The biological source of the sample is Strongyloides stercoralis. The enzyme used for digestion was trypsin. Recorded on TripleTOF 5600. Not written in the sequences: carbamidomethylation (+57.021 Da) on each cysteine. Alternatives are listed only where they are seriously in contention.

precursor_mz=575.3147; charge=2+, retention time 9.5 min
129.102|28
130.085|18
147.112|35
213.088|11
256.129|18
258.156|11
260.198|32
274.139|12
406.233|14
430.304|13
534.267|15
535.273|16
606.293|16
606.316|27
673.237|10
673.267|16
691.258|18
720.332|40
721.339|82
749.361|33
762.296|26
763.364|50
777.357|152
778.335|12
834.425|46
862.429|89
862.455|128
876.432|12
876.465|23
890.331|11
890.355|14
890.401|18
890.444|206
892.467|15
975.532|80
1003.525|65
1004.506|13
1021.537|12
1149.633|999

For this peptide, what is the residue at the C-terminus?
Lysine (K).

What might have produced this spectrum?
TRFEGEGLLK
Certainty: near certain
Competing matches: none

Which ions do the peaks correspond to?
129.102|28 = y1-H2O
130.085|18 = y1-NH3
147.112|35 = y1
213.088|11 = n/a
256.129|18 = n/a
258.156|11 = b2
260.198|32 = y2
274.139|12 = n/a
406.233|14 = n/a
430.304|13 = y4
534.267|15 = b4
535.273|16 = n/a
606.293|16 = n/a
606.316|27 = n/a
673.237|10 = n/a
673.267|16 = n/a
691.258|18 = n/a
720.332|40 = b6
721.339|82 = n/a
749.361|33 = a7
762.296|26 = n/a
763.364|50 = n/a
777.357|152 = b7
778.335|12 = n/a
834.425|46 = n/a
862.429|89 = n/a
862.455|128 = n/a
876.432|12 = n/a
876.465|23 = n/a
890.331|11 = n/a
890.355|14 = n/a
890.401|18 = n/a
890.444|206 = b8
892.467|15 = y8
975.532|80 = a9
1003.525|65 = b9
1004.506|13 = n/a
1021.537|12 = n/a
1149.633|999 = parent